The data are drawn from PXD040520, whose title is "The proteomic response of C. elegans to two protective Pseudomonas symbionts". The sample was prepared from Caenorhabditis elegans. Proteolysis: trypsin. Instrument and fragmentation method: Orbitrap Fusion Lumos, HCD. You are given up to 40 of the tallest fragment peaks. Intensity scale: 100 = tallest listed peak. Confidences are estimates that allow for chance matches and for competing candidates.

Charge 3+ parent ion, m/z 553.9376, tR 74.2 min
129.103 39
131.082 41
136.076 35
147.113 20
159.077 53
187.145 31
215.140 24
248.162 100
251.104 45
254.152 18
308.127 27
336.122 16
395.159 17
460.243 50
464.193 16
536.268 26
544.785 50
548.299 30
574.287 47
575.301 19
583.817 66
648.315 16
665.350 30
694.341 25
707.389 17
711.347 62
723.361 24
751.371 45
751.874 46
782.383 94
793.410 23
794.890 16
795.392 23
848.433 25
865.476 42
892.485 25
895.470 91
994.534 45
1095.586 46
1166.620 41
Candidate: ASGN[+0.9840]YATVIAHNPDTK, probability 95%
PTMs: deamidation on N4; Molecular formula: C71H110N20O26; Monoisotopic mass: 1658.7900 Da; Matched intensity: 71%; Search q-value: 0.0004; Taxon: Caenorhabditis elegans; Precursor neutral mass: 1658.791 Da; Residues the ladder does not order: G3-N4, P13-D14
Interpreted peaks:
m/z 147.113: y1 +K
m/z 248.162: y2 +T
m/z 460.243: y4 +PD
m/z 574.287: y5 +N
m/z 711.347: y6 +H
m/z 782.383: y7 +A
m/z 895.470: y8 +I
m/z 994.534: y9 +V
m/z 1095.586: y10 +T
m/z 548.299: y10++
m/z 1166.620: y11 +A
m/z 583.817: y11++
m/z 665.350: y12++ +Y
m/z 751.371: y14++ +GN[+0.9840]
m/z 794.890: y15++ +S
m/z 159.077: b2 +AS
m/z 129.103: y1-H2O
m/z 575.301: y11-NH3++
m/z 131.082: a2
m/z 336.122: internal-GN[+0.9840]Y
m/z 464.193: internal-HNPD
m/z 136.076: imm Y
m/z 751.874: y14++ iso1
m/z 795.392: y15++ iso1